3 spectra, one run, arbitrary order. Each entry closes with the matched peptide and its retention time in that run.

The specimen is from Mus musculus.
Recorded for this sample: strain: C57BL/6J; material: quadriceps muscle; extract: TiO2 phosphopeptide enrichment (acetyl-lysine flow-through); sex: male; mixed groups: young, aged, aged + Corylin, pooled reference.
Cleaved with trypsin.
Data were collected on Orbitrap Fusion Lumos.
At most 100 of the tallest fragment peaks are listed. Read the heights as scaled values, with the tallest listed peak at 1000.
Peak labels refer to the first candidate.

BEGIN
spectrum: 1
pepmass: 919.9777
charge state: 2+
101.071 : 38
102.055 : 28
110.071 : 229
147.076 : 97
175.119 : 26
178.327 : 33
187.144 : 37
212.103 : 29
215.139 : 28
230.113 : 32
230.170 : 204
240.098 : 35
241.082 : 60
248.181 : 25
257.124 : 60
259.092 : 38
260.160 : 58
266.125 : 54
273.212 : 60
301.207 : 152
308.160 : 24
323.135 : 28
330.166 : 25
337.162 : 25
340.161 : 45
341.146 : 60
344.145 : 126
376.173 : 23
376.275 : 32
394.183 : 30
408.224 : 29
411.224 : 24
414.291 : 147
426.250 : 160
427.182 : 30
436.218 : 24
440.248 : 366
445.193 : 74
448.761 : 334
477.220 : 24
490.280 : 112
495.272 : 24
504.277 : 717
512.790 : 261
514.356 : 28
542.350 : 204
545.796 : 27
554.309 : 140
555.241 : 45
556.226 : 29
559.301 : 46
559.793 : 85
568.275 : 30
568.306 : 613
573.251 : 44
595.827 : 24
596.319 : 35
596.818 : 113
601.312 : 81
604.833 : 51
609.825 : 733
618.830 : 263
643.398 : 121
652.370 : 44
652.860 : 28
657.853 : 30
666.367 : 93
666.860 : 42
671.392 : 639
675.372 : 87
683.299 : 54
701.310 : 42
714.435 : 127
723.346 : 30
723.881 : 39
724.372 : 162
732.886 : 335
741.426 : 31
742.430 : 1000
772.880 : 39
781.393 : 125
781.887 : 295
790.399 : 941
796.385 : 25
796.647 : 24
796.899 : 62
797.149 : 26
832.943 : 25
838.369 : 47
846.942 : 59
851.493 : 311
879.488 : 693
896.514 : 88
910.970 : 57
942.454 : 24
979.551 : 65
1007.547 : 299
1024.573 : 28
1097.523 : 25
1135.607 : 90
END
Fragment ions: 147.076 = y1, 260.160 = y2, 1097.523 = y9, 301.207 = b1, 414.291 = b2, 542.350 = b3, 671.392 = b4, 742.430 = b5, 879.488 = b6, 1007.547 = b7, 504.277 = b7²⁺, 1135.607 = b8, 568.306 = b8²⁺, 618.830 = b9²⁺, 675.372 = b10²⁺, 732.886 = b11²⁺, 790.399 = b12²⁺, 846.942 = b13²⁺, 942.454 = y8-H2O, 495.272 = b7-H2O²⁺, 559.301 = b8-H2O²⁺, 559.793 = b8-NH3²⁺, 609.825 = b9-H2O²⁺, 666.367 = b10-H2O²⁺, 666.860 = b10-NH3²⁺, 723.881 = b11-H2O²⁺, 724.372 = b11-NH3²⁺, 781.393 = b12-H2O²⁺, 781.887 = b12-NH3²⁺, 273.212 = a1, 514.356 = a3, 643.398 = a4, 714.435 = a5, 851.493 = a6, 979.551 = a7, 910.970 = precursor-H2O²⁺, 187.144 = int(TL-CO), 212.103 = int(QT-H2O), 215.139 = int(TL), 230.113 = int(QT), 257.124 = int(QQ), 266.125 = int(HQ), 330.166 = int(TLD), 337.162 = int(AHQ), 344.145 = int(LDD), 394.183 = int(HQQ), 445.193 = int(TLDD), 101.071 = immonium Q, 102.055 = immonium E, 110.071 = immonium H, 230.170 = whole tag
Likeliest peptide: [TMT6plex]-ALQEAHQQTLDDLQ
Match confidence: almost certain
Close rivals: none
Retention time: 45.0 min

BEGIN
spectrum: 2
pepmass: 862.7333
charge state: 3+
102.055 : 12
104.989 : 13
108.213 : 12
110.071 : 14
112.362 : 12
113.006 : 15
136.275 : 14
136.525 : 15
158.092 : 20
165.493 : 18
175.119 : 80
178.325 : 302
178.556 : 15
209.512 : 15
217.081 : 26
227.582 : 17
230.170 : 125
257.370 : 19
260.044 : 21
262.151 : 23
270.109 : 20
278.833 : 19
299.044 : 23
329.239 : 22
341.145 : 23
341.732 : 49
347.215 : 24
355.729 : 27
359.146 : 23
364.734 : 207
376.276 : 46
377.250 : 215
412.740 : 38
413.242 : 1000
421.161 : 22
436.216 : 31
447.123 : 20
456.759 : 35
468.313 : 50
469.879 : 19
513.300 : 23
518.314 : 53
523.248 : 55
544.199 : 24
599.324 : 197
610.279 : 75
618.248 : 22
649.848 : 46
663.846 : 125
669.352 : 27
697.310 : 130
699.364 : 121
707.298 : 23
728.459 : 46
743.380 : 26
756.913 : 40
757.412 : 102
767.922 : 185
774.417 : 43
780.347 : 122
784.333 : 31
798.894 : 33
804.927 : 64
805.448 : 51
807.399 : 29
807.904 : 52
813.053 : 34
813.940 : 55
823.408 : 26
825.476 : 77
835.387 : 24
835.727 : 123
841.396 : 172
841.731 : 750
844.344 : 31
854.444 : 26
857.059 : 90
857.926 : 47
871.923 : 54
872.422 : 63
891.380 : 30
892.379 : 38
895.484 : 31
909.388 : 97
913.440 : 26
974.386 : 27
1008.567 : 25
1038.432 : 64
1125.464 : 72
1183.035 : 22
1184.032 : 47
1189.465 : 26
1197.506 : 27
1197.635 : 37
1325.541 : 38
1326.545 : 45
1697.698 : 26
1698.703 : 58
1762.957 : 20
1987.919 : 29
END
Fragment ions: 175.119 = y1, 262.151 = y2, 436.216 = y4, 523.248 = y5, 610.279 = y6, 697.310 = y7, 844.344 = y8, 1189.465 = y11, 329.239 = b1, 355.729 = b4²⁺, 825.476 = b5, 413.242 = b5²⁺, 456.759 = b6²⁺, 513.300 = b7²⁺, 1197.635 = b9, 599.324 = b9²⁺, 663.846 = b10²⁺, 699.364 = b11²⁺, 807.399 = b13²⁺, 871.923 = b14²⁺, 158.092 = y1-NH3, 780.347 = y8-CH4SO, 909.388 = y9-CH4SO, 1038.432 = y10-CH4SO, 1125.464 = y11-CH4SO, 1325.541 = y13-CH4SO, 1697.698 = y17-CH4SO, 468.313 = b2-NH3, 347.215 = b4-NH3²⁺, 895.484 = b6-NH3, 1008.567 = b7-NH3, 798.894 = b13-NH3²⁺, 841.396 = precursor-CH4SO³⁺, 857.059 = precursor-NH3³⁺, 341.145 = int(PQD), 102.055 = immonium E, 230.170 = whole tag, 807.904 = b13²⁺ M+1, 872.422 = b14²⁺ M+1, 1326.545 = y13-CH4SO M+1
Likeliest peptide: [TMT6plex]-VRPQDSIGDEASEEM[Oxidation]SSSSSSR
Match confidence: almost certain
Close rivals: none
Retention time: 26.2 min

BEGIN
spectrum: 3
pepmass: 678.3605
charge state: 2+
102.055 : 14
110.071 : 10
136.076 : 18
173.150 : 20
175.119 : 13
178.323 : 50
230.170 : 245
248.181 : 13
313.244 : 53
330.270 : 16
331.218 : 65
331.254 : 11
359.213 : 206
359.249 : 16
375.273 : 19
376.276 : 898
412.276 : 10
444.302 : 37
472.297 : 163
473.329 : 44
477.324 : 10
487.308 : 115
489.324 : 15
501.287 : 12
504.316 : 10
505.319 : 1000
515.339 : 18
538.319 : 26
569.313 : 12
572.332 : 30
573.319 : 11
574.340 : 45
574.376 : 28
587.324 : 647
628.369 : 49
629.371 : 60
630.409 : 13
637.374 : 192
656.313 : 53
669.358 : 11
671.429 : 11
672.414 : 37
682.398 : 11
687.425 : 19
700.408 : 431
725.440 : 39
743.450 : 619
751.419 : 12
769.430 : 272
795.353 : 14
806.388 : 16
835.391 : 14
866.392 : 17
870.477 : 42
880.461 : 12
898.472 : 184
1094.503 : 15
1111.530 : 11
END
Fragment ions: 376.276 = y1, 505.319 = y2, 656.313 = y3, 359.213 = b1, 472.297 = b2, 587.324 = b3, 700.408 = b4, 359.249 = y1-NH3, 487.308 = y2-H2O, 569.313 = b3-H2O, 682.398 = b4-H2O, 331.218 = a1, 444.302 = a2, 672.414 = a4, 669.358 = precursor-H2O²⁺, 102.055 = immonium E, 230.170 = whole tag
Likeliest peptide: [TMT6plex]-ELDLC[Trioxidation]EK[TMT6plex]
Match confidence: highly likely
Close rivals: none
Retention time: 49.7 min